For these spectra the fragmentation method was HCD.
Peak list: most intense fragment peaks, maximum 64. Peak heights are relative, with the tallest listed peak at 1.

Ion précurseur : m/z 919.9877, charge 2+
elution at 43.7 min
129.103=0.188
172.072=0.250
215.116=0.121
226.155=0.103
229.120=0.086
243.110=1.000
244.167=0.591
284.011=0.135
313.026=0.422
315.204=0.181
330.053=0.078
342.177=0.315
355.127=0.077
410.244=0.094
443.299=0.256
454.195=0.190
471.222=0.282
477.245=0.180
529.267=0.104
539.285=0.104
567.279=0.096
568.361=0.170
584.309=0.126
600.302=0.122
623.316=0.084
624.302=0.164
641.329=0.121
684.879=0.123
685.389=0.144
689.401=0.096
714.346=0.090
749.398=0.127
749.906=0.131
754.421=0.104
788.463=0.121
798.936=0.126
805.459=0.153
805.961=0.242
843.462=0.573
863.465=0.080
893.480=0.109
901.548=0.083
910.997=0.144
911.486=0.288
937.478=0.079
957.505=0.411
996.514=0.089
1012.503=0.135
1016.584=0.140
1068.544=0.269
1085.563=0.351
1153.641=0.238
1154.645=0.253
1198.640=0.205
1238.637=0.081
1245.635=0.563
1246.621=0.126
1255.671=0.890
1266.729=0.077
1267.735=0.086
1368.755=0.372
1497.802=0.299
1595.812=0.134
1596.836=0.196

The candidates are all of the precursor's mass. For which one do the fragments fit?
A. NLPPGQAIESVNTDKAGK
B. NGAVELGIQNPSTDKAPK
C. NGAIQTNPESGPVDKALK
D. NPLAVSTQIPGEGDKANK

Chosen: B (NGAVELGIQNPSTDKAPK). Count of matched b and y ions: 0 for A, 21 for B, 4 for C and 0 for D.

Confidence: 0.99
Identified fragments: {"y1-H2O": 129.103, "b2": 172.072, "a3": 215.116, "y2-H2O": 226.155, "int(VE)": 229.120, "b3": 243.110, "y2": 244.167, "y3": 315.204, "b4": 342.177, "y4": 443.299, "b5-NH3": 454.195, "b5": 471.222, "int(PSTDK)": 529.267, "b6-NH3": 567.279, "b6": 584.309, "int(PSTDKA)": 600.302, "b7-H2O": 623.316, "b7-NH3": 624.302, "b7": 641.329, "y13++": 684.879, "y14++": 749.398, "y14++ M+1": 749.906, "y15++": 798.936, "y8": 843.462, "y9": 957.505, "b10": 996.514, "y10-NH3": 1068.544, "y10": 1085.563, "y11": 1198.640, "y12-NH3": 1238.637, "y12": 1255.671, "y13": 1368.755, "y14": 1497.802, "b16": 1595.812}